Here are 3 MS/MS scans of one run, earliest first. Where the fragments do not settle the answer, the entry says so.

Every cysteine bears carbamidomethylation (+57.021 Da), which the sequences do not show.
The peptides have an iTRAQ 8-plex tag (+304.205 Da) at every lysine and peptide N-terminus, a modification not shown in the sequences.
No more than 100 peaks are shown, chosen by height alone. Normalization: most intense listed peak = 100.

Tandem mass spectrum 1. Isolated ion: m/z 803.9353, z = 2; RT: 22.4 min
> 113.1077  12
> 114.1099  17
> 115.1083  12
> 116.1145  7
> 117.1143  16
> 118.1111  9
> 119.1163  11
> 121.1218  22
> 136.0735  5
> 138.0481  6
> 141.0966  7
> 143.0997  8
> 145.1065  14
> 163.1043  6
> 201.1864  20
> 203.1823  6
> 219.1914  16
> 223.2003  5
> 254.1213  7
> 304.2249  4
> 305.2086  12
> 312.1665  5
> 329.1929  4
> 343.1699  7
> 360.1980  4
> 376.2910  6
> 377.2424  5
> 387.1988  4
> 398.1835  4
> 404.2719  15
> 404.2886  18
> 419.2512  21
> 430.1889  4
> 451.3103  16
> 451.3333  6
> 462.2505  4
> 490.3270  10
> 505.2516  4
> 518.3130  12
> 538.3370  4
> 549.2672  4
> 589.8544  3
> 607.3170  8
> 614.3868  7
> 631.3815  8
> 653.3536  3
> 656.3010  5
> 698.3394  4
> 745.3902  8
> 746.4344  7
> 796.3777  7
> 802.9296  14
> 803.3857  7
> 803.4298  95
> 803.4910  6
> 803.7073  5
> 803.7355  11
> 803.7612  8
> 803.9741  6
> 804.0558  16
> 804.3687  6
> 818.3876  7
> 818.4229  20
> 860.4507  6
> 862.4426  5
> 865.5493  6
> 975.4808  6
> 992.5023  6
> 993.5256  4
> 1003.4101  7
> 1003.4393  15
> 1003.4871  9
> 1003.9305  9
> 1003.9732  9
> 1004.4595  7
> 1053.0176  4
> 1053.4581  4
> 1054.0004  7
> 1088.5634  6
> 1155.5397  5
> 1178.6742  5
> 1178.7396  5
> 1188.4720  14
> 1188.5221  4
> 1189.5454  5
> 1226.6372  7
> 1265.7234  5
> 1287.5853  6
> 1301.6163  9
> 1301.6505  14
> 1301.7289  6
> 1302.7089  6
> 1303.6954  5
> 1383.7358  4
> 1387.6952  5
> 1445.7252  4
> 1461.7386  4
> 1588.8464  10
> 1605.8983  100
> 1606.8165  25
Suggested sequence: NVIDDMYK selected as M+1 (prob. 80%)
Ions assigned:
mz,ion
113.1077,reporter ion
114.1099,reporter ion
115.1083,reporter ion
116.1145,reporter ion
117.1143,reporter ion
118.1111,reporter ion
119.1163,reporter ion
121.1218,reporter ion
136.0735,immonium Y
419.2512,b1
451.3103,y1
490.3270,a2
614.3868,y2
746.4344,b4
860.4507,y4
975.4808,y5
992.5023,b6
1088.5634,y6

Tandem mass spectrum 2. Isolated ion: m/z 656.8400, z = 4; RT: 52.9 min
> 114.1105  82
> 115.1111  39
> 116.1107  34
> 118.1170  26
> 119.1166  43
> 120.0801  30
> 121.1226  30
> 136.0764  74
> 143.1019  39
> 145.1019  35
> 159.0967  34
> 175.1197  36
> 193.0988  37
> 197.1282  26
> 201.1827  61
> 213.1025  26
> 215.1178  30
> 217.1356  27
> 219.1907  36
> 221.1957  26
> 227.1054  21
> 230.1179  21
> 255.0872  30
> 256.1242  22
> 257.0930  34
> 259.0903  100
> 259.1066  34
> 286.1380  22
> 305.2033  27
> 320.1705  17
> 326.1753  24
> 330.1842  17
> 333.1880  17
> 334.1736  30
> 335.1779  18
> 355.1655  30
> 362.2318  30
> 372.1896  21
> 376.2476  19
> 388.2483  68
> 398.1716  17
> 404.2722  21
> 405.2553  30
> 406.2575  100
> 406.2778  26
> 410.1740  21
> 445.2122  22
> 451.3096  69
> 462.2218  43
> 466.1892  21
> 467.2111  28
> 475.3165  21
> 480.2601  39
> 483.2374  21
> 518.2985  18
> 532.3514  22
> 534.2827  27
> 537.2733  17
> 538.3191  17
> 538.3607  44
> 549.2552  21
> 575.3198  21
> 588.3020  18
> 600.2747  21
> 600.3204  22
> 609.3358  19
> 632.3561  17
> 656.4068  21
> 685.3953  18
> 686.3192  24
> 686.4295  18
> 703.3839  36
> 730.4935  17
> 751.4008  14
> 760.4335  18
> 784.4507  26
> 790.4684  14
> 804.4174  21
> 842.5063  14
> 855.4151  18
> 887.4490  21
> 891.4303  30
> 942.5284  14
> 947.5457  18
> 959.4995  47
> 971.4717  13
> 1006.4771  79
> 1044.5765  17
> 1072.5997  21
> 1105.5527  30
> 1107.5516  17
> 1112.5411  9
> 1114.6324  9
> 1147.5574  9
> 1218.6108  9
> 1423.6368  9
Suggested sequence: TPEQQALLGYLVDSTQIEGTR selected as M+1 (prob. 99%)
PTMs: only the fixed ones | Chemical formula: C107[13C]7H187N30[15N]O39 | Species: Arachis hypogaea
Ions assigned:
mz,ion
114.1105,reporter ion
115.1111,reporter ion
116.1107,reporter ion
118.1170,reporter ion
119.1166,reporter ion
121.1226,reporter ion
136.0764,immonium Y
175.1197,y1
333.1880,y3
334.1736,internal-LGY
406.2575,b1
445.2122,y4-17
462.2218,y4
475.3165,a2
575.3198,y5
632.3561,b3
703.3839,y6
804.4174,y7
959.4995,b6
1006.4771,y9
1072.5997,b7
1105.5527,y10
1218.6108,y11

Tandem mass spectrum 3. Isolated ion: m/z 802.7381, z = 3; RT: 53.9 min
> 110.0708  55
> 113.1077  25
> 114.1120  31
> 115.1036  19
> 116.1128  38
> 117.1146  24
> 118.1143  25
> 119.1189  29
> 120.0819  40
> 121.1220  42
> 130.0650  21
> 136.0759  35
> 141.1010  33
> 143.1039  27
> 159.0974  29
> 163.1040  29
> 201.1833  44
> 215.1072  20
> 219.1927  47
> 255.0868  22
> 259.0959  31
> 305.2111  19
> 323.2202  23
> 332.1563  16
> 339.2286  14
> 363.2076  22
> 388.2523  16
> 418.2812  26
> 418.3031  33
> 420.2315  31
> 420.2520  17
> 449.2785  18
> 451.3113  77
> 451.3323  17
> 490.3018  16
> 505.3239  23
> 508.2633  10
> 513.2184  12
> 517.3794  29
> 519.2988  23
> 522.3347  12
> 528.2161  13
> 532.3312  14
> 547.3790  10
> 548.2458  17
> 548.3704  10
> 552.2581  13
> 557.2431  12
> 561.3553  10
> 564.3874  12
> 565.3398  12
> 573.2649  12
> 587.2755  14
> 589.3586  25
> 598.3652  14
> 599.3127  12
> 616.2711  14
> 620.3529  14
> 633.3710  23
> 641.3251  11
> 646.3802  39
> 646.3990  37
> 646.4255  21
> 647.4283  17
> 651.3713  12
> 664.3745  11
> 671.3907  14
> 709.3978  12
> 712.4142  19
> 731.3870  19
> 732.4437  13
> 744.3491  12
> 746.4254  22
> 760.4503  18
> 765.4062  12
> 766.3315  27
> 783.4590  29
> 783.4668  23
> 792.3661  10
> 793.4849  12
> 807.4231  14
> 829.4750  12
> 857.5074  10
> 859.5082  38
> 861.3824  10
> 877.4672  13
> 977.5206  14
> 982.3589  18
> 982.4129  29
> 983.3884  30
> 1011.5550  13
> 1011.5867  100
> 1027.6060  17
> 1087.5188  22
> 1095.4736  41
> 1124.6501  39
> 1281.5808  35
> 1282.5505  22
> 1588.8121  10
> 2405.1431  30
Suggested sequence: no reliable match

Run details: Source organism: Arachis hypogaea. Sample conditions: run type: fraction series; material: shell; extract: high-pH reversed-phase peptide fraction; itraq channels: mixed treatment conditions. The digestion used trypsin. Recorded on TripleTOF 5600.